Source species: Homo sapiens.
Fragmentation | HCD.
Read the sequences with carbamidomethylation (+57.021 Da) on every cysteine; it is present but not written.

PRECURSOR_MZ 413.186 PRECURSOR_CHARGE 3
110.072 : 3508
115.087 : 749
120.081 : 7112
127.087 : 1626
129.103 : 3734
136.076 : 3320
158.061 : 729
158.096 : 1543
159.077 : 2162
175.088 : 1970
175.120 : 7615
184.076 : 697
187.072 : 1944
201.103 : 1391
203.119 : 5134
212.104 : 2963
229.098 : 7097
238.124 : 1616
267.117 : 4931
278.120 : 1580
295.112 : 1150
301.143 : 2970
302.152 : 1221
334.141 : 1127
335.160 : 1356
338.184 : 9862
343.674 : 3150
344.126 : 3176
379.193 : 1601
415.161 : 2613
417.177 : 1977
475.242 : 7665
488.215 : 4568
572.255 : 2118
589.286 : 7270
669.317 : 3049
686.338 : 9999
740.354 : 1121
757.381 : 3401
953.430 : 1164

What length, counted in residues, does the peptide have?
10 residues long.

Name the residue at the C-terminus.
R = arginine.

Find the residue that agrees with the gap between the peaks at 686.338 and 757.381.
The step is 71.043; alanine (A) has residue mass 71.037 and matches it.

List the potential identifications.
M(+15.99)FADAPNHYR (0.99)

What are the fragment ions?
y5 686.338, y2 338.184, y3 475.242, y1 175.120, y4 589.286, F immonium 120.081, a2 267.117, b5-CH4SO 488.215, H immonium 110.072, y6 757.381, Y immonium 136.076, y5^2 343.674, y5-NH3 669.317, PN internal 212.104, AD-CO internal 159.077, y4-NH3 572.255, b4-CH4SO 417.177, AD internal 187.072, y3^2 238.124, y6^2 379.193, y5-NH3^2 335.160, b3-CH4SO 302.152, b2 295.112, FAD internal 334.141, y6-NH3 740.354

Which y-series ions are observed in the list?
y1, y2, y3, y4, y5 and y6.

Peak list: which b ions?
b2.

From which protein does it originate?
TBC1 domain family member 22B (TBC1D22B, Q9NU19), residues 495 to 504.

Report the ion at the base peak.
Identity of m/z 686.338: y5 - the last 5 residues (PNHYR), charge 1+.